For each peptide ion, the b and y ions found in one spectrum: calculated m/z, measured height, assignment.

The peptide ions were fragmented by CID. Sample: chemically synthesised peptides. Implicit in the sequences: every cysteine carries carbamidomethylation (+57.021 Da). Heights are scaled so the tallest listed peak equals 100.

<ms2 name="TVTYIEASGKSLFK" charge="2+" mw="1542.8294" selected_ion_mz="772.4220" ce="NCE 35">
<masses>294.181 302.171 407.265 419.245 465.234 483.766 494.297 540.308 578.318 621.840 622.392 672.364 679.414 699.369 707.361 721.898 766.446 837.483 865.430 922.452 966.525 1050.547 1079.609 1137.579 1242.673 1250.663 1343.721 1397.731</masses>
<heights>6 4 3 4 3 2 17 8 5 16 7 100 22 2 3 5 6 41 2 1 76 4 38 3 14 7 19 7</heights>
<assignment>"y2" "b3" "y3" "y8(2+)" "b4" "y9(2+)" "y4" "y10(2+)" "b5" "y11(2+)" "y5" "y12(2+)" "y6" "b13(2+)" "b6" "y13(2+)" "y7" "y8" "b8" "b9" "y9" "b10" "y10" "b11" "y11" "b12" "y12" "b13"</assignment>
</ms2>

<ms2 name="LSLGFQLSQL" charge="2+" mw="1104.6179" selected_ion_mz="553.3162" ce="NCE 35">
<masses>201.123 260.160 314.207 347.193 371.229 460.277 518.297 588.335 646.356 735.404 759.440 792.425 846.472 905.509 974.531</masses>
<heights>3 11 3 68 7 68 81 100 74 8 77 10 16 3 48</heights>
<assignment>"b2" "y2" "b3" "y3" "b4" "y4" "b5" "y5" "b6" "y6" "b7" "y7" "b8" "y8" "b9"</assignment>
</ms2>

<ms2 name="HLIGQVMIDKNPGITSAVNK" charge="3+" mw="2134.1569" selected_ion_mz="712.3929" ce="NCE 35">
<masses>251.150 261.156 360.224 364.234 390.215 443.753 500.775 504.271 518.293 549.314 564.822 568.318 619.341 622.336 625.340 648.383 673.866 678.878 732.425 744.398 758.919 779.423 789.446 793.932 809.443 852.959 857.961 886.499 888.477 892.507 938.011 943.014 999.556 1000.542 1007.534 1128.637 1135.629 1243.664 1249.672 1356.748</masses>
<heights>10 3 1 3 2 9 3 1 5 6 5 1 17 3 42 15 6 9 5 4 10 9 7 3 4 4 2 74 7 14 12 100 24 17 19 2 11 2 1 1</heights>
<assignment>"b2" "y2" "y3" "b3" "b7(2+)" "y9(2+)" "y10(2+)" "b9(2+)" "y5" "b5" "y11(2+)" "b10(2+)" "y6" "y12(2+)" "b11(2+)" "b6" "b12(2+)" "y13(2+)" "y7" "y14(2+)" "b14(2+)" "b7" "y8" "y15(2+)" "b15(2+)" "b16(2+)" "y16(2+)" "y9" "b17(2+)" "b8" "b18(2+)" "y18(2+)" "y19(2+)" "y10" "b9" "y11" "b10" "y12" "b11" "y13"</assignment>
</ms2>

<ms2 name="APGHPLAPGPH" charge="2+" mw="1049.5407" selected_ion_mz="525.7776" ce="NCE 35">
<masses>156.077 226.119 253.130 310.151 344.692 363.178 371.206 399.716 407.204 413.222 441.733 448.243 460.230 478.241 490.259 573.314 591.325 644.352 688.378 798.426 825.437 882.458 895.478</masses>
<heights>1 1 4 2 8 43 1 3 52 28 14 16 6 13 33 9 7 36 100 10 3 6 6</heights>
<assignment>"y1" "b3" "y2" "y3" "y7(2+)" "b4" "b8(2+)" "b9(2+)" "y4" "y8(2+)" "y9(2+)" "b10(2+)" "b5" "y5" "y10(2+)" "b6" "y6" "b7" "y7" "b9" "y8" "y9" "b10"</assignment>
</ms2>

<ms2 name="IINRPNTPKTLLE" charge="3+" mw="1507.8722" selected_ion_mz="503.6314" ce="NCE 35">
<masses>148.060 227.175 261.145 341.218 350.716 374.229 401.239 405.235 453.761 458.261 475.276 497.319 568.333 584.838 603.371 624.875 641.859 681.417 698.401 700.424 708.415 809.463 1135.658</masses>
<heights>4 14 4 1 3 1 1 6 2 3 4 12 9 9 6 20 100 94 11 6 1 7 1</heights>
<assignment>"y1" "b2" "y2" "b3" "y6(2+)" "y3" "y7(2+)" "b7(2+)" "b8(2+)" "y8(2+)" "y4" "b4" "b10(2+)" "y10(2+)" "y5" "b11(2+)" "y11(2+)" "b12(2+)" "y12(2+)" "y6" "b6" "b7" "b10"</assignment>
</ms2>

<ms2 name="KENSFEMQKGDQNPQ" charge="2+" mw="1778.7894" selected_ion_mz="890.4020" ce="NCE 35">
<masses>258.145 358.172 433.689 486.231 590.277 606.288 647.790 658.279 661.296 704.812 711.820 735.331 768.841 786.374 817.367 826.354 866.371 914.433 994.430 1045.473 1122.525 1174.516 1179.546 1294.573 1321.584 1408.616 1422.632 1522.659 1536.675 1651.702</masses>
<heights>6 8 2 12 6 19 6 10 2 4 6 21 98 54 54 38 23 10 35 46 60 31 29 69 6 12 25 10 100 4</heights>
<assignment>"b2" "y3" "b7(2+)" "y4" "b10(2+)" "b5" "b11(2+)" "y6" "y11(2+)" "y12(2+)" "b12(2+)" "b6" "b13(2+)" "y7" "b14(2+)" "y14(2+)" "b7" "y8" "b8" "y9" "b9" "y10" "b10" "b11" "y11" "y12" "b12" "y13" "b13" "y14"</assignment>
</ms2>